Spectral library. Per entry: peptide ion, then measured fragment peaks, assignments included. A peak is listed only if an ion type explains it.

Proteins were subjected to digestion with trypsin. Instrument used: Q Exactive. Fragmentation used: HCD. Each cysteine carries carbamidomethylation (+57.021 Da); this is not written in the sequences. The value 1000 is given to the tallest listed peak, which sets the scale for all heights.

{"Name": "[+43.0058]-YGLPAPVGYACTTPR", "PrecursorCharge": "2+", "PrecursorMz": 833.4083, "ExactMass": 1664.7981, "peaks": [[197.129, 62, "internal-PV"], [207.076, 398, "b1"], [221.092, 137, "internal-GY"], [254.150, 67, "internal-PVG"], [264.098, 947, "b2"], [272.172, 171, "y2"], [349.189, 127, "a3"], [377.184, 63, "b3"], [561.278, 71, "y10^2+"], [634.291, 167, "y5"], [705.336, 224, "y6"], [868.392, 78, "y7"], [925.420, 649, "y8"], [1024.483, 183, "y9"], [1121.542, 741, "y10"], [1192.561, 69, "b11"], [1289.636, 1000, "y12"]]}
Assignment confidence: 85%